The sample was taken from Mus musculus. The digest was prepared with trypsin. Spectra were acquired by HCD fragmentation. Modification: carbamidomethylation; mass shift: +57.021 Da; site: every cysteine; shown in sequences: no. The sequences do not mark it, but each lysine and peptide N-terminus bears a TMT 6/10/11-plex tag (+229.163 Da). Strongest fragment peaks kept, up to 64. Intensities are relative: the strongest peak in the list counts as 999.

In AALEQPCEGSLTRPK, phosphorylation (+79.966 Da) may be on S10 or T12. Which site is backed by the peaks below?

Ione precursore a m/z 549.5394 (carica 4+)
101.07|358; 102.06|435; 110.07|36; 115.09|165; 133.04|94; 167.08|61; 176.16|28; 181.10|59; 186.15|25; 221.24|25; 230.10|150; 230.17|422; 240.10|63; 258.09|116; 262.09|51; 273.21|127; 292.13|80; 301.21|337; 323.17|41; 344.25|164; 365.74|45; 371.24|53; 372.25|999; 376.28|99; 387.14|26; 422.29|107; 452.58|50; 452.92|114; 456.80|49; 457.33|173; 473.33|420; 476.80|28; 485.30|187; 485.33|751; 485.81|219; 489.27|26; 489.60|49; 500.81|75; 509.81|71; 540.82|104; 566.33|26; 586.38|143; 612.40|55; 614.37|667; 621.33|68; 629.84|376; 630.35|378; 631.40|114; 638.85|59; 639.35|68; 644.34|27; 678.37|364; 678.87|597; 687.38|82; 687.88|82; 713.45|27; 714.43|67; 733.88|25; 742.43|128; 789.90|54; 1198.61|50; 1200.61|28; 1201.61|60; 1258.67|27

A fit to y4^2 at 365.74 and y5^2 at 422.29 is obtained with S10 and not with T12. The site of modification is S10; the peptide is AALEQPCEGS[Phospho]LTRPK.

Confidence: secure
Peak annotations: b2 372.25 | b3 485.33 | b4 614.37 | y10-98^2 13C 678.87 | immonium E 102.06 | intact tag 230.17 | y2 473.33 | y9-98^2 13C 630.35 | y9-98^2 629.84 | y10-98^2 678.37 | immonium Q 101.07 | b1 301.21 | y7-98^2 13C 485.81 | y7-98^2 485.30 | a3 457.33 | a2 344.25 | internal PC-28 230.10 | a4 586.38 | b5 742.43 | a1 273.21 | internal PC 258.09 | y5^2 422.29 | y1 376.28 | immonium C(cam) 133.04 | a5 714.43 | y3-17 612.40 | internal LTR 371.24 | y6-98^2 456.80 | y4^2 365.74 | y9-98 1258.67 | y4-17 713.45 | internal PCE 387.14